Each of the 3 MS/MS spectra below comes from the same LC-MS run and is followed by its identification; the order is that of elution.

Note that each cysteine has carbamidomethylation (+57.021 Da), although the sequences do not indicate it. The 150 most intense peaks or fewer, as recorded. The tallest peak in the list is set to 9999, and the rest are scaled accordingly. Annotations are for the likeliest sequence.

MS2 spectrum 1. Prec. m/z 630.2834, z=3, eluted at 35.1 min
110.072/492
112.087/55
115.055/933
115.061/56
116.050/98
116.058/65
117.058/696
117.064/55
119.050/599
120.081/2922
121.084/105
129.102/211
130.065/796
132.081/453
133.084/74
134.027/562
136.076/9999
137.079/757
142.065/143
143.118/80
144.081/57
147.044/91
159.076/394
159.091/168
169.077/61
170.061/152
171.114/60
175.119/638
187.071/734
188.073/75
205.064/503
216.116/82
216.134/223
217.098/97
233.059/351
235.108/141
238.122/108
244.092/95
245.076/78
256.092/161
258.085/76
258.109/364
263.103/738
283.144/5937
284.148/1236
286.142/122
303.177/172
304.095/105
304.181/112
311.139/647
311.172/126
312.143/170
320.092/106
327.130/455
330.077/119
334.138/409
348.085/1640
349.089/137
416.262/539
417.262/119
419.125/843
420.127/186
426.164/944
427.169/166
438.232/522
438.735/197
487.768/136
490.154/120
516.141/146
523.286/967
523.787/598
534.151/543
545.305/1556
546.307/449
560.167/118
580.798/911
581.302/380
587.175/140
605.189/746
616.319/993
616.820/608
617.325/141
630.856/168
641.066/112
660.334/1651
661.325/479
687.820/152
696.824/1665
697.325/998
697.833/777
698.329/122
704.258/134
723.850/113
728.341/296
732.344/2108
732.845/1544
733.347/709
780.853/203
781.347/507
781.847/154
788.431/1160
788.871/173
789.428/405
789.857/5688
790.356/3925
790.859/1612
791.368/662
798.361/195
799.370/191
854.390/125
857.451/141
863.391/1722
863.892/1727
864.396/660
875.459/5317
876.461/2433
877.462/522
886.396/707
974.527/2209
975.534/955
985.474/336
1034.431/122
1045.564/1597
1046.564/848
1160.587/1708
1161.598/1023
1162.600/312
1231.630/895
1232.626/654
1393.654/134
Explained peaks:
m/z 112.09: R-NH3 immonium
m/z 120.08: F immonium
m/z 121.08: F immonium M+1
m/z 136.08: Y immonium
m/z 137.08: Y immonium M+1
m/z 143.12: internal AV-CO
m/z 159.08: internal DA-CO
m/z 171.11: internal AV
m/z 175.12: y1
m/z 187.07: internal DA
m/z 188.07: internal DA M+1
m/z 216.13: internal SK
m/z 235.11: internal FD-CO
m/z 245.08: internal DE
m/z 258.11: internal ADA
m/z 263.10: internal FD
m/z 283.14: a2
m/z 284.15: a2 M+1
m/z 286.14: internal DAV
m/z 303.18: y2
m/z 311.14: b2
m/z 312.14: b2 M+1
m/z 334.14: internal FDA
m/z 416.26: y3
m/z 417.26: y3 M+1
m/z 426.16: b3
m/z 427.17: b3 M+1
m/z 438.23: y7²⁺
m/z 438.74: y7²⁺ M+1
m/z 487.77: y8²⁺
m/z 523.29: y9²⁺
m/z 523.79: y9²⁺ M+1
m/z 545.31: y4
m/z 546.31: y4 M+1
m/z 580.80: y10²⁺
m/z 581.30: y10²⁺ M+1
m/z 616.32: y11²⁺
m/z 616.82: y11²⁺ M+1
m/z 617.33: y11²⁺ M+2
m/z 660.33: y5
m/z 687.82: y12-NH3²⁺
m/z 780.85: y14-NH3²⁺
m/z 788.43: y6
m/z 789.43: y6 M+1
m/z 854.39: y15-NH3²⁺
m/z 857.45: y7-H2O
m/z 875.46: y7
m/z 876.46: y7 M+1
m/z 877.46: y7 M+2
m/z 974.53: y8
m/z 975.53: y8 M+1
m/z 1045.56: y9
m/z 1046.56: y9 M+1
m/z 1160.59: y10
m/z 1161.60: y10 M+1
m/z 1162.60: y10 M+2
m/z 1231.63: y11
m/z 1232.63: y11 M+1
Candidate sequences:
* YFDACADAVSKDELQR via the M+1 peak	0.90
Theoretical neutral mass: 1886.8469 Da
Share of listed intensity explained: 59%

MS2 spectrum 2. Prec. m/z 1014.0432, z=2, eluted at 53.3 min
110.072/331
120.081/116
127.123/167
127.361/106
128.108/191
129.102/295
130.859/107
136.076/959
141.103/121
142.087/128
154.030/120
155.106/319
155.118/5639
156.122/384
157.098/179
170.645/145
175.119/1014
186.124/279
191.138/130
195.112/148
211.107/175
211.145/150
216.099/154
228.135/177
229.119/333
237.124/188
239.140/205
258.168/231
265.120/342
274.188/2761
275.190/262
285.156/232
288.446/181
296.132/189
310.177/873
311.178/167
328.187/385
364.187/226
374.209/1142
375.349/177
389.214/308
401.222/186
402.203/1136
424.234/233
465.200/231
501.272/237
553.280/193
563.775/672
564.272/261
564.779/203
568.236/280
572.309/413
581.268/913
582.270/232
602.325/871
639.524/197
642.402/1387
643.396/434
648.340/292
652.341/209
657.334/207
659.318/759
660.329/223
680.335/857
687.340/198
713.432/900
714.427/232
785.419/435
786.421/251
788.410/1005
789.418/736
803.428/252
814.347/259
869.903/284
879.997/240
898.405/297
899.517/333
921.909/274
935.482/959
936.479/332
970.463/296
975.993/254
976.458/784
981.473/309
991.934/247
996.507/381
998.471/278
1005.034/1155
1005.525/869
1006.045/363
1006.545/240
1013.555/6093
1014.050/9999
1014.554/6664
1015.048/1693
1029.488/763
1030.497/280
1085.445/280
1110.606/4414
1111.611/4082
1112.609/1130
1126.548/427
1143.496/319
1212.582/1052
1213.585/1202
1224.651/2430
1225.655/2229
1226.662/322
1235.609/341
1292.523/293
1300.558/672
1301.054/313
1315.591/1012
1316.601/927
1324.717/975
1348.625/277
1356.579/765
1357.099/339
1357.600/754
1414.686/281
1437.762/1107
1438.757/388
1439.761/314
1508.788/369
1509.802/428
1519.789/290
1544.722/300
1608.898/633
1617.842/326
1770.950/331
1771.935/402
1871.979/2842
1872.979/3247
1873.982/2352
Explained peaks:
m/z 128.11: a1
m/z 136.08: Y immonium
m/z 175.12: y1
m/z 239.14: b2-H2O
m/z 285.16: internal VAN
m/z 364.19: internal TYV
m/z 402.20: b3-H2O
m/z 501.27: b4-H2O
m/z 572.31: b5-H2O
m/z 687.34: b6-NH3
m/z 713.43: y7
m/z 785.42: b7-H2O
m/z 786.42: b7-H2O M+1
m/z 803.43: b7
m/z 899.52: y8
m/z 1005.03: p-H2O²⁺
m/z 1110.61: y11
m/z 1111.61: y11 M+1
m/z 1112.61: y11 M+2
m/z 1224.65: y12
m/z 1225.66: y12 M+1
m/z 1226.66: y12 M+2
m/z 1437.76: y14
m/z 1438.76: y14 M+1
m/z 1439.76: y14 M+2
m/z 1508.79: y15
m/z 1509.80: y15 M+1
m/z 1871.98: y18
m/z 1872.98: y18 M+1
m/z 1873.98: y18 M+2
Candidate sequences:
* (+42.01)-ITYVANVNPGGWAPASVLR	0.99
Theoretical neutral mass: 2026.0636 Da
Share of listed intensity explained: 32%

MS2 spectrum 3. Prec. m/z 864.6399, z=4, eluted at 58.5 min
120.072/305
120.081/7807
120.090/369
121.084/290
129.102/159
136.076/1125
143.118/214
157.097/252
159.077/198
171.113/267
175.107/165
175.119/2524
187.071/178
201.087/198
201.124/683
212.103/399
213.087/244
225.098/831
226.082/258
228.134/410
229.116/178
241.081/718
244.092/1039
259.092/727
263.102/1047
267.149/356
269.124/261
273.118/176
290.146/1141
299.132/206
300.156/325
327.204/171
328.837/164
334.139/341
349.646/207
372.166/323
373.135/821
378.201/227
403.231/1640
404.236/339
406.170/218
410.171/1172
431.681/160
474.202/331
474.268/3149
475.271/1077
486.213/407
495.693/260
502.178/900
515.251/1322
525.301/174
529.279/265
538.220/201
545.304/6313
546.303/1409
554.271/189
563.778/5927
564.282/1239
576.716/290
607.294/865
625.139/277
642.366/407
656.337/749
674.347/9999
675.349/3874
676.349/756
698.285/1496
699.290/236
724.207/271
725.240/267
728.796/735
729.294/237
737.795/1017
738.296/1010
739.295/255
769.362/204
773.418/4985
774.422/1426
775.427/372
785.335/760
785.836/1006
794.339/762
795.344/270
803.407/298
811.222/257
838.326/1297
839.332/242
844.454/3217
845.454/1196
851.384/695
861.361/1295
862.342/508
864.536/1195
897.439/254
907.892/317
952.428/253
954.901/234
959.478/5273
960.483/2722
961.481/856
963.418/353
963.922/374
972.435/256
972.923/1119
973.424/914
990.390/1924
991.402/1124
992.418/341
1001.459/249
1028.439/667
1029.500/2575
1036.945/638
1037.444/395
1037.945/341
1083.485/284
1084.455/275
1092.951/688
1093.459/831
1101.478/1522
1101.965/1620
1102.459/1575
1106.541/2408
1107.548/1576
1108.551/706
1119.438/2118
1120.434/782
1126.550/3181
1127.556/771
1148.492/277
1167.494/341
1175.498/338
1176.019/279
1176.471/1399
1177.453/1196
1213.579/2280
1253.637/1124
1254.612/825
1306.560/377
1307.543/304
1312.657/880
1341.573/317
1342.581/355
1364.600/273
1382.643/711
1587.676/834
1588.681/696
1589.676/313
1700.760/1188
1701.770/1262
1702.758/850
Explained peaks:
m/z 120.08: F immonium
m/z 121.08: F immonium M+1
m/z 136.08: Y immonium
m/z 143.12: internal AV-CO
m/z 159.08: internal EG-CO
m/z 171.11: internal AV
m/z 175.12: y1
m/z 187.07: internal EG
m/z 201.09: internal EA
m/z 201.12: internal SL
m/z 212.10: internal PN
m/z 213.09: internal PD
m/z 225.10: b2
m/z 226.08: internal NE-H2O
m/z 228.13: internal IN
m/z 229.12: internal VE
m/z 241.08: internal EE-H2O
m/z 244.09: internal NE
m/z 259.09: internal EE
m/z 263.10: internal FD
m/z 269.12: internal GPN
m/z 273.12: y2-NH3
m/z 290.15: y2
m/z 300.16: internal AVE
m/z 334.14: internal FDA
m/z 349.65: b7²⁺
m/z 372.17: b3
m/z 373.14: internal NEE
m/z 378.20: y7-H2O²⁺
m/z 403.23: y3
m/z 404.24: y3 M+1
m/z 410.17: internal FFD
m/z 474.27: y4
m/z 475.27: y4 M+1
m/z 486.21: b5
m/z 495.69: b9²⁺
m/z 502.18: internal NEEE
m/z 525.30: internal PNSLI
m/z 545.30: y5
m/z 546.30: y5 M+1
m/z 656.34: y6-H2O
m/z 674.35: y6
m/z 675.35: y6 M+1
m/z 676.35: y6 M+2
m/z 698.29: b7
m/z 699.29: b7 M+1
m/z 728.80: b14-H2O²⁺
m/z 729.29: b14-H2O²⁺ M+1
m/z 737.80: b14²⁺
m/z 738.30: b14²⁺ M+1
m/z 773.42: y7
m/z 774.42: y7 M+1
m/z 775.43: y7 M+2
m/z 785.34: b15-H2O²⁺
m/z 785.84: b15-NH3²⁺
m/z 794.34: b15²⁺
m/z 844.45: y8
m/z 845.45: y8 M+1
m/z 861.36: b8
m/z 907.89: b17²⁺
m/z 959.48: y9
m/z 960.48: y9 M+1
m/z 961.48: y9 M+2
m/z 963.42: b18-H2O²⁺
m/z 963.92: b18-H2O²⁺ M+1
m/z 972.44: b18²⁺
m/z 990.39: b9
m/z 991.40: b9 M+1
m/z 1028.44: b19-NH3²⁺
m/z 1036.95: b19²⁺
m/z 1037.44: b19²⁺ M+1
m/z 1037.95: b19²⁺ M+2
m/z 1092.95: b20-NH3²⁺
m/z 1093.46: b20-NH3²⁺ M+1
m/z 1101.48: b20²⁺
m/z 1106.54: y10
m/z 1107.55: y10 M+1
m/z 1108.55: y10 M+2
m/z 1119.44: b10
m/z 1120.43: b10 M+1
m/z 1176.47: b11
m/z 1253.64: y11
m/z 1341.57: b24²⁺
m/z 1382.64: y12
m/z 1587.68: b15
m/z 1588.68: b15 M+1
m/z 1589.68: b15 M+2
m/z 1700.76: b16
m/z 1701.77: b16 M+1
Candidate sequences:
* SHFGGPDYEEGPNSLINEEEFFDAVEAALDR via the M+1 peak	0.90
Theoretical neutral mass: 3453.5273 Da
Share of listed intensity explained: 72%

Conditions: The sample was taken from Homo sapiens. Digestion enzyme: trypsin. MS/MS fragmentation: HCD.